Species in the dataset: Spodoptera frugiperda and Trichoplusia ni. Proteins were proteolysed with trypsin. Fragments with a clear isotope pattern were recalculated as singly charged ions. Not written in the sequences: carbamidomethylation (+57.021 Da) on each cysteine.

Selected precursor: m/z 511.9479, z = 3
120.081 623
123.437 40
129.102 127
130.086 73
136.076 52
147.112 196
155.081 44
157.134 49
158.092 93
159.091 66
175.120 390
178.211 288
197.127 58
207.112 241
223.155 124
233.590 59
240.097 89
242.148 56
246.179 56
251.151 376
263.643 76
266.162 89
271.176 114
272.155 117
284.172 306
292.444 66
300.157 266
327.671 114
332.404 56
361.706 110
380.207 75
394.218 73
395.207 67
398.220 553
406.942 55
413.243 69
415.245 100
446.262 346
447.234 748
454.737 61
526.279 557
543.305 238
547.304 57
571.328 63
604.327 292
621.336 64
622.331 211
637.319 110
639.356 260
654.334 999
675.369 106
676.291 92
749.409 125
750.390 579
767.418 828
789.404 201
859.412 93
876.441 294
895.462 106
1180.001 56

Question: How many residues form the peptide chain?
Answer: Length: 12 residues.

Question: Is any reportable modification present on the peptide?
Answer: No, nothing to report.

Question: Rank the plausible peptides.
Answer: HLFQQIQQVQHK (confident, 99%)

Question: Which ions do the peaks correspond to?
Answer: y1 +K 147.112 | y2 +H 284.172 | y5 +QVQ 639.356 | b2 +HL 251.151 | b3 +F 398.220 | b4 +Q 526.279 | b4 2+ 263.643 | b5 +Q 654.334 | b5 2+ 327.671 | b6 +I 767.418 | y1-H2O 129.102 | y1-NH3 130.086 | y2-H2O 266.162 | y3-H2O 394.218 | y3-NH3 395.207 | y5-NH3 622.331 | b3-H2O 380.207 | b6-H2O 749.409 | b6-NH3 750.390 | a2 223.155 | int. QI 242.148 | imm F 120.081

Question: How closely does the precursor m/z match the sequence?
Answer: By calculation the m/z is 511.9477, which means an error of +0.4 ppm.

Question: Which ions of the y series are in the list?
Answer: y1, y2 and y5.

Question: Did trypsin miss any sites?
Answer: No missed sites.

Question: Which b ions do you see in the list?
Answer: b2, b3, b4, b5 and b6.